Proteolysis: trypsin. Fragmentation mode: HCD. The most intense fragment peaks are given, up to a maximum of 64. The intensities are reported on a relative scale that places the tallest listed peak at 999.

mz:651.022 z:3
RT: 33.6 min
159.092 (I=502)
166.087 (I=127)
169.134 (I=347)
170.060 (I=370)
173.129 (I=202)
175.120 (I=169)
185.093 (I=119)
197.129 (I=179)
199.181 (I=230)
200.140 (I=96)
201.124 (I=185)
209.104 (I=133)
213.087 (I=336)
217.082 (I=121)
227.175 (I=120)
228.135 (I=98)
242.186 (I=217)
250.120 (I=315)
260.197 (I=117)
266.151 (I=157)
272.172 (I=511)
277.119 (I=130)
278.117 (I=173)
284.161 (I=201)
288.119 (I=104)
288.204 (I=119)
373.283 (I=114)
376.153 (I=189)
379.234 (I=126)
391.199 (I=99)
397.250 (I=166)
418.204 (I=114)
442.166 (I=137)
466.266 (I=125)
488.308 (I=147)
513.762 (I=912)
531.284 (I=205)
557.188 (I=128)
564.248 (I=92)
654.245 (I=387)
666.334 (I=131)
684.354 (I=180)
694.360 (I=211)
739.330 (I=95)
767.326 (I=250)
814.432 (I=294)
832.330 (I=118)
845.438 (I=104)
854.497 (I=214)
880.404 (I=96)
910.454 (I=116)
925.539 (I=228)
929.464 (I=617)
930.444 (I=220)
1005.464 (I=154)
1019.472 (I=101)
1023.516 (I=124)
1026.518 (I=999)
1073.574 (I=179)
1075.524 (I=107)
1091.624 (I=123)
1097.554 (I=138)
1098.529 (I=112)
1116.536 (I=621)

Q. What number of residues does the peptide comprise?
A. Its length is 17 residues.

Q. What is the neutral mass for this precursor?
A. Result 1950.044 Da; calc: (m/z − 1.00728) × 3.

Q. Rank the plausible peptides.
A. LKPVSLSEAPDYYDIIK (prob. 0.99)

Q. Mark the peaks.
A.
260.197	y2 +IK
373.283	y3 +I
488.308	y4 +D
814.432	y6 +YY
929.464	y7 +D
1026.518	y8 +P
513.762	y8++
1097.554	y9 +A
242.186	b2 +LK
854.497	b8
925.539	b9 +A
266.151	internal-PVS-H2O
284.161	internal-PVS
288.119	internal-SEA
376.153	internal-PDY
557.188	internal-DYYD
654.245	internal-PDYYD
767.326	internal-PDYYDI

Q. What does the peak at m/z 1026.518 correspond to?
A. Peak at m/z 1026.518, assigned y8: the last 8 residues (PDYYDIIK), charge 1+.

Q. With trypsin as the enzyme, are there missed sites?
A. Zero missed sites.